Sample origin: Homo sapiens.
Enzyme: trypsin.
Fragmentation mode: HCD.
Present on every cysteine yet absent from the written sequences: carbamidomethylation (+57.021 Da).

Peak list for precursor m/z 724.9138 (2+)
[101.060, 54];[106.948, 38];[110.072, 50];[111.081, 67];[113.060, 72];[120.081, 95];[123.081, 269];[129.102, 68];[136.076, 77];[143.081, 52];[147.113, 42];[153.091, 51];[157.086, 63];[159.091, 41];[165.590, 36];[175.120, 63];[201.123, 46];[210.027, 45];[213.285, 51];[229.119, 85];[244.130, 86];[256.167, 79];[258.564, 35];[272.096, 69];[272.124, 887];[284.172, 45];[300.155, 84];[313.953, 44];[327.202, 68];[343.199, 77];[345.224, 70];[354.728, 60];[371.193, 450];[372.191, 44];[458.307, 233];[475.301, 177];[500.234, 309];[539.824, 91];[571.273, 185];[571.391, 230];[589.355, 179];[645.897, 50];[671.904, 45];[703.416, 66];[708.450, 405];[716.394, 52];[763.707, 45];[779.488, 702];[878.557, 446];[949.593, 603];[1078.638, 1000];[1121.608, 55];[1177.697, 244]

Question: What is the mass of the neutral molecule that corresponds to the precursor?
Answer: 1447.813 Da, obtained as 2 × (m/z − 1.00728).

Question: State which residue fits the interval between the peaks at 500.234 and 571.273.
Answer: The interval measures 71.039 and matches alanine (A), residue mass 71.037.

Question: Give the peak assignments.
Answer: 175.12 = y1; 345.22 = y3; 458.31 = y4; 571.39 = y5; 708.45 = y6; 354.73 = y6++; 779.49 = y7; 878.56 = y8; 949.59 = y9; 475.30 = y9++; 1078.64 = y10; 539.82 = y10++; 1177.70 = y11; 589.36 = y11++; 645.90 = y12++; 272.12 = b2; 371.19 = b3; 500.23 = b4; 571.27 = b5; 244.13 = a2; 343.20 = a3; 716.39 = p-NH3++; 201.12 = internal-VE-CO; 229.12 = internal-VE; 300.16 = internal-VEA; 110.07 = immonium H

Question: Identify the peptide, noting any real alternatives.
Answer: [+43.0058]-DLVEAVAHILGIR, confident

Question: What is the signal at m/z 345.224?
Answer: Identity of m/z 345.224: y3 - the last 3 residues (GIR), charge 1+.

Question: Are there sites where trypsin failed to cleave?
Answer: No missed cleavages.

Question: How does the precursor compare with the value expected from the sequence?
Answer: -1.1 ppm, based on a calculated m/z of 724.9146.